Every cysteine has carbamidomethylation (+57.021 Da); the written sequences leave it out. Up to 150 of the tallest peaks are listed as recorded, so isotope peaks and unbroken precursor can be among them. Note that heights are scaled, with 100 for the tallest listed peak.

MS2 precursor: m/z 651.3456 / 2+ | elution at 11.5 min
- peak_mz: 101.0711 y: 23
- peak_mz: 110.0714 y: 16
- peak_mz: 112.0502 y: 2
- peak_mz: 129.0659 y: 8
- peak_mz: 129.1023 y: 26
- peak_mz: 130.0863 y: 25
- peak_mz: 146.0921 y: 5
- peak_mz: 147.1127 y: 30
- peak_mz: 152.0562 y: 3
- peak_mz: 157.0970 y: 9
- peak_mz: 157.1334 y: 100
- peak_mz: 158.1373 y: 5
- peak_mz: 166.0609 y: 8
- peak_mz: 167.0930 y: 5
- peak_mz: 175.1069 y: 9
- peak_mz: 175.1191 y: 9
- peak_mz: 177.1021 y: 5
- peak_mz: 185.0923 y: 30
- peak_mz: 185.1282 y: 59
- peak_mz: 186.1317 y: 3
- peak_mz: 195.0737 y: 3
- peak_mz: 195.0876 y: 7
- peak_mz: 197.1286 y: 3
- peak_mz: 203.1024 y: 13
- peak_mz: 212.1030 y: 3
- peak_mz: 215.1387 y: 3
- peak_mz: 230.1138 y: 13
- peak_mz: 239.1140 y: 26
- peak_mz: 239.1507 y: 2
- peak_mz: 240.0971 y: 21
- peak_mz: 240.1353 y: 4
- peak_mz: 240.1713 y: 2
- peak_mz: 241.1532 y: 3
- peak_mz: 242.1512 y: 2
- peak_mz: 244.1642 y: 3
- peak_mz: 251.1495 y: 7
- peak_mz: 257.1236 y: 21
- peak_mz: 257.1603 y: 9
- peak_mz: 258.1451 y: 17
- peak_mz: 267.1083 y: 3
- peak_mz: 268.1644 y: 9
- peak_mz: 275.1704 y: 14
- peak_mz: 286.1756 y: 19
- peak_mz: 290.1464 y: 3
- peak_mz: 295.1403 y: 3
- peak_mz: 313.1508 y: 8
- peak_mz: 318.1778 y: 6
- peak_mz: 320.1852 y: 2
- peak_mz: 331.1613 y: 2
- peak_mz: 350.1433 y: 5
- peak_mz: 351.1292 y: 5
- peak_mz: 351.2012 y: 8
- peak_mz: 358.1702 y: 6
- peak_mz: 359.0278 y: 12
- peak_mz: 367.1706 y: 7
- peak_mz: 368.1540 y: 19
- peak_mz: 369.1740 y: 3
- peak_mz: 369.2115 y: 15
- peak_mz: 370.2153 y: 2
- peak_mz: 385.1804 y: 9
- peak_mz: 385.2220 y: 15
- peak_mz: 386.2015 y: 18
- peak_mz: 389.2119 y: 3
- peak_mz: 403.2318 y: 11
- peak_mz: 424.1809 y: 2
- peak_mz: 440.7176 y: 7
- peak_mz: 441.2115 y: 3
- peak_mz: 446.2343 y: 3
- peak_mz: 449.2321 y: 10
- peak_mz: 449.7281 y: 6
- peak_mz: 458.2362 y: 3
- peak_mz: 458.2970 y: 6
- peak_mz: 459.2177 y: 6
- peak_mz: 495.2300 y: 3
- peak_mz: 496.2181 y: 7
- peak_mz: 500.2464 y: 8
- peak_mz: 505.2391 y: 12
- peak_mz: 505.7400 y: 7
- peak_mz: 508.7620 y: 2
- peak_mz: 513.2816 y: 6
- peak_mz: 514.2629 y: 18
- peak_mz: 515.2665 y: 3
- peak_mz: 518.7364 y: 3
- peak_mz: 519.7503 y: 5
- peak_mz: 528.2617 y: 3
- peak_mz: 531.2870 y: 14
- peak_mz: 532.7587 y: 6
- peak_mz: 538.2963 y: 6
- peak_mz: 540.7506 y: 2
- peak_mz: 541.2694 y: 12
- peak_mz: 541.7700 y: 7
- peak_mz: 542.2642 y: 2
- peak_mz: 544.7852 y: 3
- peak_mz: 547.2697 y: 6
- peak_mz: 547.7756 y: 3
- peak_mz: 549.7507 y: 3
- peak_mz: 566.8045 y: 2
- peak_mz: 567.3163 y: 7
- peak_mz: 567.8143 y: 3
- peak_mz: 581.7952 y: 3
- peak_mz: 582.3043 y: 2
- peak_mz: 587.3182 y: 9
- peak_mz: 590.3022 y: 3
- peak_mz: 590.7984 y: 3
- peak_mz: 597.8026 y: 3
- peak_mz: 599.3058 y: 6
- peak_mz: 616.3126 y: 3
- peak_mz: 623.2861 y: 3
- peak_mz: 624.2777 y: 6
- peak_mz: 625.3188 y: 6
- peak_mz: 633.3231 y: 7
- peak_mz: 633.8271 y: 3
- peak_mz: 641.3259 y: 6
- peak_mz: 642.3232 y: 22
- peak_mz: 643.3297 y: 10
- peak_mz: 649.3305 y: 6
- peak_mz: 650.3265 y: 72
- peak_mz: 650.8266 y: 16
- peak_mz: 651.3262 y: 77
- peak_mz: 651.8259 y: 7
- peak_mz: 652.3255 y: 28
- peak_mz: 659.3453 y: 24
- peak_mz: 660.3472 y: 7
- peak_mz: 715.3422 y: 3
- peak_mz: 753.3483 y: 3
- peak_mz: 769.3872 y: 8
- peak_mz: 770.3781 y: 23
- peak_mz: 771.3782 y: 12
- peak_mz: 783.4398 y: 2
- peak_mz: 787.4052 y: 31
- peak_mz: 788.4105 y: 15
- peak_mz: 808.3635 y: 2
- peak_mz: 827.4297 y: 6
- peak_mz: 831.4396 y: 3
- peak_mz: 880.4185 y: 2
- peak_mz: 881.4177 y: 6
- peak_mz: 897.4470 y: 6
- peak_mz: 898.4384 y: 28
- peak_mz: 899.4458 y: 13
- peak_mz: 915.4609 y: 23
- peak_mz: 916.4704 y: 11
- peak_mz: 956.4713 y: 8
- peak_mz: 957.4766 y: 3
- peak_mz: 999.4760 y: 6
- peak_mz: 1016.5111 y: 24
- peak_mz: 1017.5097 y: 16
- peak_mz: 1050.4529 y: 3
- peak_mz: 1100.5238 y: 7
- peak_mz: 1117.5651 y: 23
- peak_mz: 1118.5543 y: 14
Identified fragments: y1 at 147.1127, y2 at 275.1704, y3 at 403.2318, y4 at 531.2870, y5 at 659.3453, y6 at 787.4052, y7 at 915.4609, y7++ at 458.2362, y8 at 1016.5111, y8++ at 508.7620, y9 at 1117.5651, b2 at 185.1282, b3 at 286.1756, y1-H2O at 129.1023, y1-NH3 at 130.0863, y2-H2O at 257.1603, y2-NH3 at 258.1451, y3-H2O at 385.2220, y3-NH3 at 386.2015, y4-NH3 at 514.2629, y5-NH3 at 642.3232, y6-NH3 at 770.3781, y7-NH3 at 898.4384, y8-NH3 at 999.4760, y8-NH3++ at 500.2464, y9-NH3 at 1100.5238, b3-H2O at 268.1644, b4-H2O at 369.2115, a2 at 157.1334, internal TT-CO at 175.1069, internal TT-H2O at 185.0923, internal LT-H2O at 197.1286, internal TT at 203.1024, internal TQ-H2O at 212.1030, internal LT at 215.1387, internal TQ at 230.1138, internal QQ at 257.1236, internal TTQ-H2O at 313.1508, internal TTQ at 331.1613, internal TQQ at 358.1702, internal QQQ at 385.1804, internal TTQQ at 459.2177, immonium Q at 101.0711, a2 isotope at 158.1373, b2 isotope at 186.1317, b4-H2O isotope at 370.2153, y4-NH3 isotope at 515.2665, y5-NH3 isotope at 643.3297, y5 isotope at 660.3472, y6-NH3 isotope at 771.3782, y6 isotope at 788.4105, y7-NH3 isotope at 899.4458, y7 isotope at 916.4704, y8 isotope at 1017.5097
Matches:
1. ALTTQQQQQQK: confident
Modified residues: none
Mass error: +2.4 ppm
Measured neutral mass: 1300.677 Da

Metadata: Taxonomy: Homo sapiens. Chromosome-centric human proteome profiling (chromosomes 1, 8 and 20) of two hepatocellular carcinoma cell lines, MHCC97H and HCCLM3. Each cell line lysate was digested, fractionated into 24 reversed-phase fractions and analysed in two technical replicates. The sample: run type: fraction series; strain: MHCC97H; material: cells; health: hepatocellular carcinoma; method: Q Exactive, data-dependent LC-MS/MS. Fragmented using HCD.